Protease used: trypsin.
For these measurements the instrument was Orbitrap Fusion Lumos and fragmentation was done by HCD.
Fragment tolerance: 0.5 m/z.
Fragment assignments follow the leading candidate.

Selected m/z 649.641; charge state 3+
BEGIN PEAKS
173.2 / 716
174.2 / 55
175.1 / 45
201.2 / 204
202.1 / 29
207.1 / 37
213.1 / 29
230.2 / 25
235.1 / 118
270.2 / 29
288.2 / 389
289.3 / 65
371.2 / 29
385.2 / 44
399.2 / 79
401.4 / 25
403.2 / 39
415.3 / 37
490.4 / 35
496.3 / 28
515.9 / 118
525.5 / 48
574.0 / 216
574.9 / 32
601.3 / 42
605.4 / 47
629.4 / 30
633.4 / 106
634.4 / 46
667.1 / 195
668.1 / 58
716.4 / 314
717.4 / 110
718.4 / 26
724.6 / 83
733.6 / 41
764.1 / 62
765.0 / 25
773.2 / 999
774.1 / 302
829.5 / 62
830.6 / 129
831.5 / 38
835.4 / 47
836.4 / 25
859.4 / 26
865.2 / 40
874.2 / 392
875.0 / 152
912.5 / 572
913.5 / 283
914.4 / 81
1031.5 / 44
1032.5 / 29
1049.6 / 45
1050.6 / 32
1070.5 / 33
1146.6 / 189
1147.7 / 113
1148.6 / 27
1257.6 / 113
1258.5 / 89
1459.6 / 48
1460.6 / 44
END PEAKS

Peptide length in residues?
It has 18 residues.

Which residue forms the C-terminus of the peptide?
Arginine, i.e. R.

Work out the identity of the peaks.
173.2 a2, 201.2 b2, 288.2 y2 or b3, 490.4 y4, 515.9 y14^3, 525.5 y9^2, 574.0 y10^2, 601.3 y5-H2O, 629.4 y11-H2O^2, 667.1 y12^2, 716.4 y6, 717.4 y6+i, 724.6 y13^2, 773.2 y14^2 or b15^2, 830.6 y15^2 or b16^2, 874.2 y16^2, 912.5 y8, 913.5 y8+i, 1049.6 y9, 1050.6 y9+i, 1146.6 y10, 1147.7 y10+i, 1257.6 y11-H2O, 1258.5 y11-H2O+i

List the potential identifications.
SLSDPDGEPHPVPESDLR 0.99

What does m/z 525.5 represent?
It is y9^2 at m/z 525.5: the last 9 residues (HPVPESDLR), charge 2+.

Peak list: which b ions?
b2.

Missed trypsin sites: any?
Missed cleavages: none.